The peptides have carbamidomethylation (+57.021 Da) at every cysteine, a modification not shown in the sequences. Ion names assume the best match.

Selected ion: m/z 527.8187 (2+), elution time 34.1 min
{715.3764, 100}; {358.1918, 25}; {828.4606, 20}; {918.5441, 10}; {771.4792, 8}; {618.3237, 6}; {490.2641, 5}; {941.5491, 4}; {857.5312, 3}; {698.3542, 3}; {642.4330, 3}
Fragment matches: 490.2641 (y4+), 618.3237 (y5+), 715.3764 (y6+), 358.1918 (y6++), 828.4606 (y7+), 941.5491 (y8+), 698.3542 (y6-NH3+)
Match: ILIPQSDLR
Match confidence: 0.99
Other possibilities: -
Modified residues: none
Molecular formula: C47H83N13O14
Precursor error: +4.4 ppm
Intensity explained: 87%
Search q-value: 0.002

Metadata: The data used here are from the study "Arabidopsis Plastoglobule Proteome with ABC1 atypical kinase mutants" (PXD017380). Organism: Arabidopsis thaliana. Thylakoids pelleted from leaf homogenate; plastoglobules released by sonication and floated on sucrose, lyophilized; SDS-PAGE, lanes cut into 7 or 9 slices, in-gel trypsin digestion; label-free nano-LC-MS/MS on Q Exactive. Sample conditions: strain: Col-0; time: 2.5 weeks growth; medium: soil, 16 hour photoperiod. The digesting enzyme was trypsin. The instrument used was Q Exactive.